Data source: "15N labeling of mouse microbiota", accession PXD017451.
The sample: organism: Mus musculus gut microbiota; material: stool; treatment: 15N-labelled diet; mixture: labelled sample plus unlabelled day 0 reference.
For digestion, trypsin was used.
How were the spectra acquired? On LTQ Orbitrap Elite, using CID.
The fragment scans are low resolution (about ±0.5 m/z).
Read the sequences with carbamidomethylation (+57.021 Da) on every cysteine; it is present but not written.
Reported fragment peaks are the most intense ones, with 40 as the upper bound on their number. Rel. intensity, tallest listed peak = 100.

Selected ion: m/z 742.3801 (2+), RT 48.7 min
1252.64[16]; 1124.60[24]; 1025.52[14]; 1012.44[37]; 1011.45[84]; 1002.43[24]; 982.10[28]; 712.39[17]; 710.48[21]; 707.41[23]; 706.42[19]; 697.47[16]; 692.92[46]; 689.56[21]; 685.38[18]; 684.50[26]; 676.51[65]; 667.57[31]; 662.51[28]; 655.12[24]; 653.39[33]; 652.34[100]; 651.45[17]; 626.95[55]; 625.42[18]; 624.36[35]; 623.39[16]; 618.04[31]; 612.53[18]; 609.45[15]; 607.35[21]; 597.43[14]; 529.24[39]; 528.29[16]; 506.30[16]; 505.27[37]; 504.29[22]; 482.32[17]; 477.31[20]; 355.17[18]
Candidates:
1. VPWVDDKGQVQVN	99%
PTMs: none; Calculated mass: 1482.7467 Da; Matched intensity: 27%; Precursor neutral mass: 1482.746 Da; Specificity: one end was not made by the enzyme; Order taken from the database: P2-V4, K7-Q9
Peak annotations: {"355.17": "a3", "482.32": "b4", "597.43": "b5", "626.95": "b11^2", "676.51": "b12^2", "692.92": "y12^2", "712.39": "b6", "1002.43": "y9", "1025.52": "b9", "1124.60": "b10", "1252.64": "b11"}